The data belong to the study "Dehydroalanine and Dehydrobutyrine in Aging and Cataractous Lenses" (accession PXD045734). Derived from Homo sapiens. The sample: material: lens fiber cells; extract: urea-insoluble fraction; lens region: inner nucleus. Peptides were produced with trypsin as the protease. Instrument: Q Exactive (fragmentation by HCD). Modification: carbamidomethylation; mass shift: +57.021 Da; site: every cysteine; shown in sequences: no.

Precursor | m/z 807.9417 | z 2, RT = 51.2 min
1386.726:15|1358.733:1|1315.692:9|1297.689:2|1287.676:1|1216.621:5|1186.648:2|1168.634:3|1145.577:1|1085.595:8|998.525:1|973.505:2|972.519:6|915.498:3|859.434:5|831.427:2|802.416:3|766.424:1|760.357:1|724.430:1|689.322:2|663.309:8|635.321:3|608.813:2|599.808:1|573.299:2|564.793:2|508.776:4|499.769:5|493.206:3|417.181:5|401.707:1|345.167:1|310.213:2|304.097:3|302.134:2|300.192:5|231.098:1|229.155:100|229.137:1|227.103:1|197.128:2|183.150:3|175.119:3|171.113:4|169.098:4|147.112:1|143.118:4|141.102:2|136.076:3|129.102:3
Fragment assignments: 229.155 [y2] | 300.192 [y3] | 171.113 [b2] | 663.309 [b6] | 760.357 [b7] | 859.434 [b8] | 972.519 [b9] | 1085.595 [b10] | 1186.648 [b11] | 1315.692 [b12] | 1386.726 [b13] | 1168.634 [b11-H2O] | 1297.689 [b12-H2O] | 143.118 [a2] | 1358.733 [a13] | 141.102 [int AP-CO] | 169.098 [int AP] | 197.128 [int PV] | 227.103 [int PE] | 231.098 [int TE] | 302.134 [int TEA] | 310.213 [int PVL] | 493.206 [int PEEH] | 689.322 [int PEEHPV]
Peptide: VAPEEHPVLLTEAPL - 0.99
Theoretical neutral mass: 1613.8665 Da | Precursor error: +1.5 ppm | Intensity explained: 75% | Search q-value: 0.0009 | Precursor neutral mass: 1613.869 Da | Cleavage: one end was not made by the enzyme | Order taken from the database: V1-A2, P3-H6, P14-L15